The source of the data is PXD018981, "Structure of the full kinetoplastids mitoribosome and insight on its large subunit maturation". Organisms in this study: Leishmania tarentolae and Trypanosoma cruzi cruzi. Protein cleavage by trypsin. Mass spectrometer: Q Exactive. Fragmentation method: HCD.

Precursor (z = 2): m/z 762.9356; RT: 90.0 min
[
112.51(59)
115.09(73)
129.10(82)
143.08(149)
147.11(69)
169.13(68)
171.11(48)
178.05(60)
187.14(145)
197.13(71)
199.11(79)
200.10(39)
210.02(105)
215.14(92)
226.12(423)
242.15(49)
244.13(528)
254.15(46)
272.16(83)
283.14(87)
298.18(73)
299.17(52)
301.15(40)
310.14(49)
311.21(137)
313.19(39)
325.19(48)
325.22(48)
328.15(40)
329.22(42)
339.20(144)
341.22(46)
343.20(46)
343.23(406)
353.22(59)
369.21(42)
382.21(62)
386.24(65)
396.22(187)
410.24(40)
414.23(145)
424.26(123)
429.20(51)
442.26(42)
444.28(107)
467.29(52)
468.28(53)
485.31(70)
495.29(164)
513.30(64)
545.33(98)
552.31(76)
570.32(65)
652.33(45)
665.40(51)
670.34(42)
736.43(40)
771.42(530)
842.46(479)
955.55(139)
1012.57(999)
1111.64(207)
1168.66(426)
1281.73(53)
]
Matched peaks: y(1) (147.11), y(3) (343.23), y(4) (444.28), y(5) (545.33), y(7) (771.42), y(8) (842.46), y(9) (955.55), y(10) (1012.57), y(11) (1111.64), y(12) (1168.66), b(2) (143.08), b(3) (244.13), b(5) (414.23), b(6) (513.30), b(7) (570.32), y(1)-H2O (129.10), y(3)-H2O (325.22), b(3)-H2O (226.12), b(4)-H2O (339.20), b(5)-H2O (396.22), b(6)-H2O (495.29), b(7)-H2O (552.31), b(8)-H2O (665.40), b(9)-H2O (736.43), a(2) (115.09), a(5) (386.24), a(6) (485.31), internal PV-CO (169.13), internal LG (171.11), internal TL-CO (187.14), internal PV (197.13), internal TP (199.11), internal TL (215.14), internal GIA (242.15), internal TLG-H2O (254.15), internal TLG (272.16), internal TPV (298.18), internal PET-H2O (310.14), internal PET (328.15), internal VGIA (341.22), internal ATLG (343.20), internal PETT (429.20)
Possible sequences:
1. AATLGVGIAPETTPVK 99%
Theoretical neutral mass: 1523.8559 Da; Mass error: +0.5 ppm; Backbone bonds with an ion: 12 of 15; Organism: Leishmania tarentolae; Peptide ends: one end was not made by the enzyme